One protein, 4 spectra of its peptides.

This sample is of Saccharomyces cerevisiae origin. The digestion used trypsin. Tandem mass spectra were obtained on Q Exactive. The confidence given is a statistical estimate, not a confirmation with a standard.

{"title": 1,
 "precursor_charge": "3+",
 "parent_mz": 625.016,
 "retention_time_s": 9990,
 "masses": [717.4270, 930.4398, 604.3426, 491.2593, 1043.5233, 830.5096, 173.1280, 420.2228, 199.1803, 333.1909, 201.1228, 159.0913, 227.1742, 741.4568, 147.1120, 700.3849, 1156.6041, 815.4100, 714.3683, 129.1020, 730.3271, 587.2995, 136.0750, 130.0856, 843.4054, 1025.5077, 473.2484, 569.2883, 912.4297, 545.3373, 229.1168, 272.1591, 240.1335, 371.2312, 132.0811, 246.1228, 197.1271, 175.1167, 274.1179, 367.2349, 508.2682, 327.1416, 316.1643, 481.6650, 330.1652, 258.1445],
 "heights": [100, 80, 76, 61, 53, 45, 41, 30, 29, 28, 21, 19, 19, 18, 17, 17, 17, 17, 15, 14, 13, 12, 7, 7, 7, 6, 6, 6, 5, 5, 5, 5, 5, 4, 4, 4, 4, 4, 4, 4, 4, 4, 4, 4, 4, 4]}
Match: SLEKEIDDIILLASWK (confidence 99%)
Explained peaks: 147.11 is y1, 333.19 is y2, 420.22 is y3, 491.26 is y4, 604.34 is y5, 717.43 is y6, 830.51 is y7, 201.12 is b2, 330.17 is b3, 587.30 is b5, 700.38 is b6, 815.41 is b7, 930.44 is b8, 1043.52 is b9, 1156.60 is b10, 129.10 is y1-H2O, 130.09 is y1-NH3, 316.16 is y2-NH3, 473.25 is y4-H2O, 569.29 is b5-H2O, 912.43 is b8-H2O, 1025.51 is b9-H2O, 173.13 is a2, 199.18 is II-CO internal, 227.17 is II internal, 229.12 is ID internal, 240.13 is EK-H2O internal, 246.12 is SW-CO internal, 258.14 is EK internal, 272.16 is LAS internal, 274.12 is SW internal, 159.09 is W immonium

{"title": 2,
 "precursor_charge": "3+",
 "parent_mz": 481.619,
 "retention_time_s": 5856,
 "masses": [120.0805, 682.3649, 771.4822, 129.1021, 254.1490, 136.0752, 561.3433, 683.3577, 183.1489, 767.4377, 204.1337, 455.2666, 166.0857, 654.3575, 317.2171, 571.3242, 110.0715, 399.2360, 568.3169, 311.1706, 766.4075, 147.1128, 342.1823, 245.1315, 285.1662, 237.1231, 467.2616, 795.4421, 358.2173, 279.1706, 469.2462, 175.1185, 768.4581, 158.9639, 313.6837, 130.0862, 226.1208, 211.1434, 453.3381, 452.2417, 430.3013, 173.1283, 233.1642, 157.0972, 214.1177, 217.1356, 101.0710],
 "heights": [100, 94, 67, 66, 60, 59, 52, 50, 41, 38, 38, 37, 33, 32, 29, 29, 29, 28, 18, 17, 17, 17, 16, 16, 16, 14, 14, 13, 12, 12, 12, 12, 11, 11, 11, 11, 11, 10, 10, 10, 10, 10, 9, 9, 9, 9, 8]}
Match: KIQNSTPIMLIGK (confidence 99%)
Explained peaks: 147.11 is y1, 204.13 is y2, 317.22 is y3, 430.30 is y4, 561.34 is y5, 771.48 is y7, 571.32 is b5, 129.10 is y1-H2O, 130.09 is y1-NH3, 467.26 is b4-NH3, 654.36 is b6-H2O, 342.18 is PIM internal, 358.22 is IML internal, 455.27 is PIML internal, 101.07 is Q immonium

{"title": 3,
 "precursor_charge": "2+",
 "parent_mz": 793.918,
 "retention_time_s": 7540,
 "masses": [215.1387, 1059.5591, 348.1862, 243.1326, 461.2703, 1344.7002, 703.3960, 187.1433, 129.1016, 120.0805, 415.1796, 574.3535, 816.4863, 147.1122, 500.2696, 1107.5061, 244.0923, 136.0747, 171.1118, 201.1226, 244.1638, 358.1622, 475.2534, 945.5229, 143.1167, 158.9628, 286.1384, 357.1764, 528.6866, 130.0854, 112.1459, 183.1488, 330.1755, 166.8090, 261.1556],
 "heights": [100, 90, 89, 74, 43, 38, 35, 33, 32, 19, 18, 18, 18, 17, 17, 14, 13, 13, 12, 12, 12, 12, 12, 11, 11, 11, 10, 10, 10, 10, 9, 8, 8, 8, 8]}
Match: LEDGINELELISNK (confidence 99%)
Explained peaks: 147.11 is y1, 261.16 is y2, 348.19 is y3, 461.27 is y4, 574.35 is y5, 703.40 is y6, 816.49 is y7, 945.52 is y8, 1059.56 is y9, 1344.70 is y12, 243.13 is b2, 358.16 is b3, 415.18 is b4, 129.10 is y1-H2O, 130.09 is y1-NH3, 330.18 is y3-H2O, 215.14 is a2, 143.12 is GI-CO internal, 171.11 is GI internal, 201.12 is IS internal, 244.09 is NE internal, 286.14 is DGI internal, 357.18 is INE internal

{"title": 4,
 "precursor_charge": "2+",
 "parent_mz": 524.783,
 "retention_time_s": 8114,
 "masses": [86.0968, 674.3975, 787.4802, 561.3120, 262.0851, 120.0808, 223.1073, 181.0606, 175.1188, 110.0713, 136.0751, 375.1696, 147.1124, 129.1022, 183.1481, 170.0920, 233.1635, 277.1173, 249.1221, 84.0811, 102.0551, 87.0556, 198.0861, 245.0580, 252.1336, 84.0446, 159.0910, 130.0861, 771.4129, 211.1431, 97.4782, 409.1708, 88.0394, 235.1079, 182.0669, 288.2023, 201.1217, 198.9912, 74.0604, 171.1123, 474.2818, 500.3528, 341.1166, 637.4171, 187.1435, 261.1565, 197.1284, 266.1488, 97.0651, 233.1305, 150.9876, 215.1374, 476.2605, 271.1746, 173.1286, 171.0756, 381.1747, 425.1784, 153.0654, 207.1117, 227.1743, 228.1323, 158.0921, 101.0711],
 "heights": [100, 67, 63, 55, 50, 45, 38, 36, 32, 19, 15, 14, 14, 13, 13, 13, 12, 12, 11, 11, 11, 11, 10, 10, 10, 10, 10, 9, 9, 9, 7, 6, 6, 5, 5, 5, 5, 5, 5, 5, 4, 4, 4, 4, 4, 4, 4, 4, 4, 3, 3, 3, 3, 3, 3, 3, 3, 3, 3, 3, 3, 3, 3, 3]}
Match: NM[+15.9949]LLSWLR (confidence 99%)
Explained peaks: 175.12 is y1, 288.20 is y2, 474.28 is y3, 561.31 is y4, 674.40 is y5, 787.48 is y6, 262.09 is b2, 375.17 is b3, 158.09 is y1-NH3, 271.17 is y2-NH3, 198.09 is b2-CH4SO, 245.06 is b2-NH3, 87.06 is a1, 173.13 is LS-CO internal, 201.12 is LS internal, 227.17 is LL internal, 86.10 is L/I immonium, 159.09 is W immonium

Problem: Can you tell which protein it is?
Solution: Midasin (MDN1, Q12019).